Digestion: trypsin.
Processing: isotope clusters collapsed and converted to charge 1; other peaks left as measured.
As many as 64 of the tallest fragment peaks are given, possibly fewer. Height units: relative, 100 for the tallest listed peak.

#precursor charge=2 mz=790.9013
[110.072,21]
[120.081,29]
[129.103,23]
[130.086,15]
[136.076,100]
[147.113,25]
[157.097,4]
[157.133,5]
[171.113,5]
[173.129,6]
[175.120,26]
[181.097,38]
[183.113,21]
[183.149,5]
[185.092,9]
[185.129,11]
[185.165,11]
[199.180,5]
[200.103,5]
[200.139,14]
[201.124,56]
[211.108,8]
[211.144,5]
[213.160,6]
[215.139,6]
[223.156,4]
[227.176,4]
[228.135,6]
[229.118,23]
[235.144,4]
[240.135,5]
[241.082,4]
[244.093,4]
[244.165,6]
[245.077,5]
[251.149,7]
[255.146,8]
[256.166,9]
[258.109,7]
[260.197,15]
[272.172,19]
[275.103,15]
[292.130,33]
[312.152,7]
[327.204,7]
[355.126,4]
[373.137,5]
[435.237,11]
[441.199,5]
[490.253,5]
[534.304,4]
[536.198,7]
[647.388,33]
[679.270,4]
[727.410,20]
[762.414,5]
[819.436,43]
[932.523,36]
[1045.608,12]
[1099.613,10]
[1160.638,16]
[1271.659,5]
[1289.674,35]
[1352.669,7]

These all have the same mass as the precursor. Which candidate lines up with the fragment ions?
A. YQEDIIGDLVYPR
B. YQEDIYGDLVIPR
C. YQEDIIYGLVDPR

YQEDIIGDLVYPR, labeled A. b and y ions that find a matching peak: 13 for A, 8 for B and 9 for C.

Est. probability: 99%
Fragment matches:
m/z 136.076: imm. Y
m/z 171.113: internal-IG
m/z 175.120: y1
m/z 185.165: internal-LV-CO
m/z 199.180: internal-II-CO
m/z 201.124: internal-DI-CO
m/z 213.160: internal-LV
m/z 227.176: internal-II
m/z 229.118: internal-DI
m/z 245.077: internal-ED
m/z 255.146: y2-NH3
m/z 258.109: internal-QE
m/z 272.172: y2
m/z 275.103: b2-NH3
m/z 292.130: b2
m/z 355.126: internal-QED-H2O
m/z 373.137: internal-QED
m/z 435.237: y3
m/z 534.304: y4
m/z 536.198: b4
m/z 647.388: y5
m/z 762.414: y6
m/z 819.436: y7
m/z 932.523: y8
m/z 1045.608: y9
m/z 1160.638: y10
m/z 1271.659: y11-H2O
m/z 1289.674: y11